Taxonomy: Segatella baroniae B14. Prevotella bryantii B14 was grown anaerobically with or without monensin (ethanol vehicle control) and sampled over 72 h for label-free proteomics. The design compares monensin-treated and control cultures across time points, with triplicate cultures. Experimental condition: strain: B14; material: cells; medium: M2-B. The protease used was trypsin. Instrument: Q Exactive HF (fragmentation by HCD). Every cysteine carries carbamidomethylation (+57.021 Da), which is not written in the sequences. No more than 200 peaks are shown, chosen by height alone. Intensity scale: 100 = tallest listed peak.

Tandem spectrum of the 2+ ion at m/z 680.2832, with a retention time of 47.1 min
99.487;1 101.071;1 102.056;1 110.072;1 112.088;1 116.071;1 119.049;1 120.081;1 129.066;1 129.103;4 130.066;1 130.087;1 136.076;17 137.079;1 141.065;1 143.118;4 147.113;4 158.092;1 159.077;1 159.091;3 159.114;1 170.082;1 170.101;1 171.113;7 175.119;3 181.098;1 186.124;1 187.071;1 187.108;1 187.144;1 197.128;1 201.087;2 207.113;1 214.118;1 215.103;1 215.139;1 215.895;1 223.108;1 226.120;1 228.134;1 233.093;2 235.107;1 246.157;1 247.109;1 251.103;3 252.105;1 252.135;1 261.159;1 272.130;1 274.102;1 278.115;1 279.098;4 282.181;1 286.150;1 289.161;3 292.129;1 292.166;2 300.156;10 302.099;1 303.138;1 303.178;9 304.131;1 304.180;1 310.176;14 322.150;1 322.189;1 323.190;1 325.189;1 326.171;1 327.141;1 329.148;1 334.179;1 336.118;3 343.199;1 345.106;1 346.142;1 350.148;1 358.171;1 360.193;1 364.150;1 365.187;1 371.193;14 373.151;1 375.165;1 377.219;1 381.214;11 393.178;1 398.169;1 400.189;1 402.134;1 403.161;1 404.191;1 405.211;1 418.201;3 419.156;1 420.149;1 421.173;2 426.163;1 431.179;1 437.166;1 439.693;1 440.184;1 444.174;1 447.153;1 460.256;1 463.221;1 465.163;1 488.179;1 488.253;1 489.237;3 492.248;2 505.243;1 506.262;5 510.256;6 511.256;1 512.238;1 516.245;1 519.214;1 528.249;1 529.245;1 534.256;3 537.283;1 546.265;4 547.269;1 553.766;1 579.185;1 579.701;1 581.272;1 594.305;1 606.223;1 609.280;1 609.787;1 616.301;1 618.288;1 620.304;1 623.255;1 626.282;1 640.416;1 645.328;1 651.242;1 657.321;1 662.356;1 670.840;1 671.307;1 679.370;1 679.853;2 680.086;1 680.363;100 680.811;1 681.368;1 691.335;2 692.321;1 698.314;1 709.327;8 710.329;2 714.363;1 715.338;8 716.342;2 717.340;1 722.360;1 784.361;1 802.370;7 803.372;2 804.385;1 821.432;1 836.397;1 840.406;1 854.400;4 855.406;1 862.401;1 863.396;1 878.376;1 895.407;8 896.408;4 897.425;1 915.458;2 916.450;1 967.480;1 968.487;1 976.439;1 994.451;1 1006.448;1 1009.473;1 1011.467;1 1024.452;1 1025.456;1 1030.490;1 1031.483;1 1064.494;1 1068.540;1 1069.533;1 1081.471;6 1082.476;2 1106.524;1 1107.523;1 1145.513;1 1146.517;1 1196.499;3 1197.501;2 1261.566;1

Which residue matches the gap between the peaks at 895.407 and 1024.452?
Gap: 129.045 | Match: glutamate (E) | Residue mass: 129.043

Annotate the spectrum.
* 175.119 = y1 +R
* 303.178 = y2 +Q
* 418.201 = y3 +D
* 546.265 = y4 +Q
* 709.327 = y5 +Y
* 895.407 = y6 +W
* 1024.452 = y7 +E
* 1081.471 = y8 +G
* 1196.499 = y9 +D
* 279.098 = b2 +YD
* 336.118 = b3 +G
* 465.163 = b4 +E
* 651.242 = b5 +W
* 158.092 = y1-NH3
* 286.150 = y2-NH3
* 528.249 = y4-H2O
* 878.376 = y6-NH3
* 439.693 = y6-NH3 2+
* 1006.448 = y7-H2O
* 447.153 = b4-H2O
* 251.103 = a2
* 437.166 = a4
* 302.099 = int(DGE)
* 373.151 = int(GEW)
* 488.179 = int(DGEW)
* 101.071 = Imm-Q
* 102.056 = Imm-E
* 112.088 = Imm-R-NH3
* 136.076 = Imm-Y
* 159.091 = Imm-W
* 137.079 = Imm-Y iso1
* 252.105 = a2 iso1
* 304.180 = y2 iso1
* 547.269 = y4 iso1
* 710.329 = y5 iso1
* 896.408 = y6 iso1
* 1025.456 = y7 iso1
* 1082.476 = y8 iso1
* 1197.501 = y9 iso1

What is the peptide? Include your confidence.
#1 YDGEWYQDQR (prob. 0.99)

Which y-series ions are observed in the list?
y1, y2, y3, y4, y5, y6, y7, y8 and y9.

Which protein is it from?
Phosphatidylinositol-4-phosphate 5-kinase (PBR_2623, D8DYX8), residues 111 to 120.

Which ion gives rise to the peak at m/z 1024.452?
Ion y7 is the peak at m/z 1024.452: the last 7 residues (EWYQDQR), charge 1+.